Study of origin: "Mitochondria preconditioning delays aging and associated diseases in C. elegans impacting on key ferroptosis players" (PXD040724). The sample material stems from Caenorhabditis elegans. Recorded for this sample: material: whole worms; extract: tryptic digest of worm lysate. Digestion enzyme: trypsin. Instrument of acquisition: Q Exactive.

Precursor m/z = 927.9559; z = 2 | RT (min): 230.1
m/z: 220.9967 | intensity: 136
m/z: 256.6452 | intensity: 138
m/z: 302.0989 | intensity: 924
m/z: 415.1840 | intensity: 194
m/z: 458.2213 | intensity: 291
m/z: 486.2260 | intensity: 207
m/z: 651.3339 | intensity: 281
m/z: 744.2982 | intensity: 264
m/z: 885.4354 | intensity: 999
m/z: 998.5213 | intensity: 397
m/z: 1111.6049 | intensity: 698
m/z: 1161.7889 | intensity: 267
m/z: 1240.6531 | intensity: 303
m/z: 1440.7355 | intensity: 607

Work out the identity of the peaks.
- y5, 651.3339
- y7, 885.4354
- y8, 998.5213
- y9, 1111.6049
- y10, 1240.6531
- y12, 1440.7355
- b3, 302.0989
- b4, 415.1840
- b5, 486.2260
- b7, 744.2982

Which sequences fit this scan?
N[Deamidated]GELAEELLSFFLDEK (fairly confident, 95%)

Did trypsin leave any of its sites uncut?
No.

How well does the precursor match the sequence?
The theoretical m/z is 927.9540, which gives an error of +2.0 ppm.

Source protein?
Probable clathrin heavy chain 1 (chc-1, P34574), residues 1548 to 1563.